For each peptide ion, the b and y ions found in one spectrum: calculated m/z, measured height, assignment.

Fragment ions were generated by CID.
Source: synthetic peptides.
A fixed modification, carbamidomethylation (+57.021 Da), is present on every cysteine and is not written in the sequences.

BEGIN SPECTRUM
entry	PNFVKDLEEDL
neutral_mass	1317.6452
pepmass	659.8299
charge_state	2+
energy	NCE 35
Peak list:
m=212.103 h=7 (b2), m=247.129 h=6 (y2), m=359.171 h=14 (b3), m=376.171 h=4 (y3), m=407.727 h=7 (b7++),
m=431.214 h=3 (y7++), m=458.240 h=19 (b4), m=472.248 h=5 (b8++), m=480.748 h=6 (y8++), m=505.214 h=5 (y4),
m=536.769 h=21 (b9++), m=554.282 h=6 (y9++), m=586.335 h=59 (b5), m=594.283 h=100 (b10++), m=611.304 h=12 (y10++),
m=618.298 h=13 (y5), m=701.362 h=10 (b6), m=733.325 h=6 (y6), m=814.446 h=15 (b7), m=861.420 h=18 (y7),
m=943.488 h=15 (b8), m=960.488 h=16 (y8), m=1072.531 h=19 (b9), m=1107.557 h=20 (y9), m=1187.558 h=3 (b10),
m=1221.600 h=2 (y10)
END SPECTRUM

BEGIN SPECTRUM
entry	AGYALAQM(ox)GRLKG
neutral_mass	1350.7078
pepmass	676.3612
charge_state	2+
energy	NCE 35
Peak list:
m=292.129 h=29 (b3), m=317.218 h=14 (y3), m=363.166 h=36 (b4), m=473.319 h=14 (y4), m=476.250 h=29 (b5),
m=495.282 h=21 (y9++), m=518.256 h=21 (b10++), m=530.341 h=64 (y5), m=547.287 h=29 (b6), m=574.798 h=14 (b11++),
m=612.332 h=29 (y11++), m=638.845 h=29 (b12++), m=640.843 h=14 (y12++), m=805.435 h=43 (y7), m=822.381 h=14 (b8),
m=876.472 h=100 (y8), m=989.556 h=36 (y9), m=1035.504 h=36 (b10), m=1060.593 h=7 (y10), m=1148.588 h=64 (b11)
END SPECTRUM

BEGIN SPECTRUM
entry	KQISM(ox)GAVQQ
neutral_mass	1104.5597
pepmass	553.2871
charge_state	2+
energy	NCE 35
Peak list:
m=257.161 h=31 (b2), m=275.135 h=29 (y2), m=366.689 h=2 (b7++), m=370.245 h=37 (b3), m=374.203 h=14 (y3),
m=416.223 h=12 (b8++), m=445.241 h=3 (y4), m=457.277 h=8 (b4), m=480.253 h=24 (b9++), m=502.262 h=8 (y5),
m=604.312 h=14 (b5), m=649.297 h=7 (y6), m=661.334 h=3 (b6), m=732.371 h=34 (b7), m=736.329 h=32 (y7),
m=831.439 h=100 (b8), m=849.413 h=3 (y8), m=959.498 h=92 (b9), m=977.472 h=5 (y9)
END SPECTRUM

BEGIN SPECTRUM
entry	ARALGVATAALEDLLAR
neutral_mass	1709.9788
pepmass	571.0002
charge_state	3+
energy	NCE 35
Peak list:
m=175.119 h=4 (y1), m=228.146 h=1 (b2), m=246.156 h=32 (y2), m=359.240 h=20 (y3), m=370.724 h=3 (b8++),
m=406.243 h=10 (b9++), m=412.267 h=2 (b4), m=415.243 h=5 (y7++), m=441.761 h=28 (b10++), m=450.761 h=3 (y8++),
m=469.288 h=1 (b5), m=472.324 h=5 (y4), m=486.280 h=3 (y9++), m=498.303 h=21 (b11++), m=536.803 h=4 (y10++),
m=562.825 h=12 (b12++), m=587.351 h=18 (y5), m=620.338 h=15 (b13++), m=621.856 h=2 (y12++), m=639.394 h=3 (b7),
m=676.880 h=41 (b14++), m=716.394 h=38 (y6), m=733.422 h=100 (b15++), m=740.441 h=3 (b8), m=768.941 h=29 (b16++),
m=811.478 h=6 (b9), m=829.478 h=17 (y7), m=882.516 h=9 (b10), m=900.515 h=8 (y8), m=971.552 h=1 (y9)
END SPECTRUM

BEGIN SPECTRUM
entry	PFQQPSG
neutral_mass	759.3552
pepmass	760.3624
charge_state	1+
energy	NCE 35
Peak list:
m=245.128 h=4 (b2), m=260.124 h=4 (y3), m=373.187 h=24 (b3), m=388.183 h=5 (y4), m=501.246 h=100 (b4),
m=516.241 h=4 (y5), m=598.298 h=7 (b5), m=663.310 h=2 (y6), m=685.330 h=7 (b6)
END SPECTRUM

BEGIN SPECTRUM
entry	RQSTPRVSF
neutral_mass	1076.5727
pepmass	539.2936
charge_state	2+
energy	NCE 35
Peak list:
m=166.086 h=11 (y1), m=237.127 h=11 (b4++), m=253.118 h=26 (y2), m=363.704 h=67 (b6++), m=372.199 h=11 (b3),
m=413.238 h=15 (b7++), m=456.754 h=100 (b8++), m=473.247 h=37 (b4), m=508.288 h=22 (y4), m=570.299 h=4 (b5),
m=605.341 h=15 (y5), m=706.388 h=11 (y6), m=793.420 h=22 (y7), m=921.479 h=44 (y8)
END SPECTRUM

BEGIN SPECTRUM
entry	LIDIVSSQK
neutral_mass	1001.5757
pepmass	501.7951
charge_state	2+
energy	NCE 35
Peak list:
m=227.175 h=21 (b2), m=342.202 h=12 (b3), m=362.203 h=8 (y3), m=449.235 h=20 (y4), m=455.286 h=11 (b4),
m=548.304 h=23 (y5), m=554.355 h=11 (b5), m=641.387 h=4 (b6), m=661.388 h=10 (y6), m=776.415 h=100 (y7),
m=856.477 h=2 (b8), m=889.499 h=2 (y8)
END SPECTRUM

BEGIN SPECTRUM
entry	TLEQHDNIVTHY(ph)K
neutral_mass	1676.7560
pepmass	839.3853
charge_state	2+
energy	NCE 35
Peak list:
m=344.182 h=8 (b3), m=390.142 h=48 (y2), m=420.704 h=5 (y6++), m=472.240 h=13 (b4), m=476.230 h=2 (b8++),
m=527.201 h=41 (y3), m=535.239 h=5 (y8++), m=576.288 h=7 (b10++), m=603.769 h=41 (y9++), m=609.299 h=19 (b5),
m=628.249 h=100 (y4), m=644.818 h=14 (b11++), m=667.798 h=26 (y10++), m=724.326 h=91 (b6), m=727.317 h=57 (y5),
m=732.319 h=44 (y11++), m=766.332 h=82 (b12++), m=788.861 h=34 (y12++), m=951.453 h=40 (b8), m=954.444 h=99 (y7),
m=1050.521 h=83 (b9), m=1069.471 h=53 (y8), m=1151.569 h=32 (b10), m=1206.530 h=63 (y9), m=1288.628 h=24 (b11),
m=1463.631 h=1 (y11), m=1531.658 h=14 (b12)
END SPECTRUM

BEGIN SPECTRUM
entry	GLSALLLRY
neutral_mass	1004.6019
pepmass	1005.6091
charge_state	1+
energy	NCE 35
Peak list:
m=329.182 h=4 (b4), m=338.182 h=3 (y2), m=442.266 h=21 (b5), m=451.266 h=5 (y3), m=555.350 h=26 (b6),
m=564.350 h=6 (y4), m=668.434 h=11 (b7), m=677.434 h=9 (y5), m=748.472 h=10 (y6), m=824.535 h=100 (b8),
m=835.504 h=5 (y7)
END SPECTRUM

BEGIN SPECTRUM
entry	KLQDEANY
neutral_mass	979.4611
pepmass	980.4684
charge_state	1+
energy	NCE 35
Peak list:
m=296.124 h=2 (y2), m=370.245 h=15 (b3), m=485.272 h=72 (b4), m=496.204 h=5 (y4), m=611.231 h=2 (y5),
m=614.314 h=37 (b5), m=685.352 h=98 (b6), m=739.289 h=19 (y6), m=799.394 h=100 (b7), m=852.373 h=17 (y7)
END SPECTRUM

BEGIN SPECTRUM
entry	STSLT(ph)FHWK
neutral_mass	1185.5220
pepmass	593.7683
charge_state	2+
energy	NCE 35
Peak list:
m=189.087 h=11 (b2), m=276.119 h=3 (b3), m=333.192 h=47 (y2), m=389.203 h=3 (b4), m=399.670 h=1 (y5++),
m=427.676 h=2 (b7++), m=456.212 h=1 (y6++), m=470.251 h=32 (y3), m=499.728 h=100 (y7++), m=520.716 h=3 (b8++),
m=550.252 h=16 (y8++), m=570.217 h=14 (b5), m=617.319 h=36 (y4), m=717.286 h=2 (b6), m=798.333 h=32 (y5),
m=854.344 h=27 (b7), m=911.418 h=17 (y6), m=998.450 h=38 (y7), m=1040.424 h=11 (b8)
END SPECTRUM